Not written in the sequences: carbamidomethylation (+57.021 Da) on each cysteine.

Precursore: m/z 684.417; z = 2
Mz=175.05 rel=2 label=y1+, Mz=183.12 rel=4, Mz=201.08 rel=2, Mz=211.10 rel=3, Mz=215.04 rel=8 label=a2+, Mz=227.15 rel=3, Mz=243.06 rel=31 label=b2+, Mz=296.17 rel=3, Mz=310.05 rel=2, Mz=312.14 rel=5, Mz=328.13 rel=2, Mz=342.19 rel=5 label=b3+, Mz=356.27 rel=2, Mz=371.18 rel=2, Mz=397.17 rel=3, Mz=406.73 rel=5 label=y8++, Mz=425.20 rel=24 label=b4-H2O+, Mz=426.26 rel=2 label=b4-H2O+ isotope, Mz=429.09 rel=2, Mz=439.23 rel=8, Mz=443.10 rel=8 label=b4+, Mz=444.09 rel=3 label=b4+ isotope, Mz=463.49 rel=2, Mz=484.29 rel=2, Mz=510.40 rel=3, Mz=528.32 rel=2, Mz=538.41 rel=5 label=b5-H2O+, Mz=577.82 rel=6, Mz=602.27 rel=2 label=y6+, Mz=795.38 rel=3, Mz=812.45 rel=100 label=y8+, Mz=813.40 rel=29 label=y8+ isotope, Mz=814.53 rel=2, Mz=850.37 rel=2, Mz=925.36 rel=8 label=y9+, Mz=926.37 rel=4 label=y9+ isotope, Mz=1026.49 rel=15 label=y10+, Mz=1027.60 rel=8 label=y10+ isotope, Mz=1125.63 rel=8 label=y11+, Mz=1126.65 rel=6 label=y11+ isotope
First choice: IEVTIPLGSGIIR, 99%
PTMs: none | Elemental formula: C62H110N16O18 | Calculated monoisotopic mass: 1366.8184 Da | Intensity explained: 82% | Bonds covered: 6 of 12 | Source protein: Ribosome hibernation promoting factor (hpf, D6GT75) | Protein positions: 50-62 | Observed mass: 1366.819 Da

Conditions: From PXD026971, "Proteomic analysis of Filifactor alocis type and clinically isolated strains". Sample organism: Filifactor alocis. The study compares the whole proteomes of a Filifactor alocis reference strain and nine clinical oral isolates by label-free quantification, in triplicate cultures per strain. Strains carrying the RTX toxin gene ftxA are compared with strains lacking it. The sample: material: cells; medium: fastidious anaerobe agar; time: 3 days; extract: tryptic digest (PreOmics iST). The enzyme used for digestion was trypsin. How were the spectra acquired? On Orbitrap Fusion, using HCD. Fragment tolerance: 0.5 m/z.